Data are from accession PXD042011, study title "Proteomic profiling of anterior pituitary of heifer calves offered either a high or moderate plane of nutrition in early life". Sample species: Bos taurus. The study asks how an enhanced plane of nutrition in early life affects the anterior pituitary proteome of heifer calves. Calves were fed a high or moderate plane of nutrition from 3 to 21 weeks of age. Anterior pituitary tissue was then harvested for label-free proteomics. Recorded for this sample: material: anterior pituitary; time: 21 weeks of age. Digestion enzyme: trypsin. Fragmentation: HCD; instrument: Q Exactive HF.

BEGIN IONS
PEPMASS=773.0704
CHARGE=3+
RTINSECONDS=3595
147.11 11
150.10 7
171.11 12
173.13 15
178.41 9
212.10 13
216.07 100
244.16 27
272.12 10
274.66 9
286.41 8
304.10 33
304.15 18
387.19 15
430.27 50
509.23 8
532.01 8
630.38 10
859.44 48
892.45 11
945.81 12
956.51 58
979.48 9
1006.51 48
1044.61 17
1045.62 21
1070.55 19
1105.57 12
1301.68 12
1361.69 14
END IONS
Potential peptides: {"RFIQENAFVAANPNDSLPSVK": "90%"}
PTMs: none
Calculated monoisotopic mass: 2316.1862 Da
Precursor error: +1.3 ppm
Bond coverage: 8 of 20
From protein: Uridine 5'-monophosphate synthase (UMPS, P31754)
Location: 199-219
Measured neutral mass: 2316.189 Da
Residues whose order the peaks leave open: R1-A7, P13-D15, S16-L17, P18-V20
What each peak is: 147.11 = y1; 171.11 = int. VA; 212.10 = int. NP; 430.27 = y4; 630.38 = y6; 859.44 = b7; 956.51 = y9; 1006.51 = b8; 1070.55 = y10; 1105.57 = b9; 1361.69 = b12